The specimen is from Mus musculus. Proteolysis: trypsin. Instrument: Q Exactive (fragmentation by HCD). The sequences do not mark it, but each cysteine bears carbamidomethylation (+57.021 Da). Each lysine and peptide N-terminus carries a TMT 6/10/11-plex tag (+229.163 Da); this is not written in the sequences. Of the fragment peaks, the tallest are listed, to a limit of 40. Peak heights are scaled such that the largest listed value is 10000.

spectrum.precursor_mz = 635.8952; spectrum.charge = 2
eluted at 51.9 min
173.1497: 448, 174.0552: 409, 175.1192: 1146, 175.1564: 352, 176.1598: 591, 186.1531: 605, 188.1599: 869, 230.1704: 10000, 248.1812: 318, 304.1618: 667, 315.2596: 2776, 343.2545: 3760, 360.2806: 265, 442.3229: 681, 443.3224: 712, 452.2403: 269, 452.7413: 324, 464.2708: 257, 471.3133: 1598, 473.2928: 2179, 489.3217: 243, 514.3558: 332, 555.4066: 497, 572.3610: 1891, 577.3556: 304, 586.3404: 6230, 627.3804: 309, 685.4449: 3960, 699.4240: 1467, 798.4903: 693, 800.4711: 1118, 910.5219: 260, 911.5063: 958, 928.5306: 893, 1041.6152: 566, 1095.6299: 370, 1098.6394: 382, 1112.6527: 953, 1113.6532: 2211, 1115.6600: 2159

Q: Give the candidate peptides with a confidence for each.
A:
  LQDLVD(-h2o)K (confidence 90%)

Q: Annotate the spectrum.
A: 230.1704 -> tag ion | 315.2596 -> a1 | 343.2545 -> b1 | 443.3224 -> a2 | 471.3133 -> b2 | 473.2928 -> y2 | 572.3610 -> y3 | 586.3404 -> b3 | 627.3804 -> parent-NH3^2 | 685.4449 -> y4 | 699.4240 -> b4 | 798.4903 -> b5 | 800.4711 -> y5 | 910.5219 -> y6-H2O | 911.5063 -> y6-NH3 | 928.5306 -> y6

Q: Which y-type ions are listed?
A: y2, y3, y4, y5 and y6.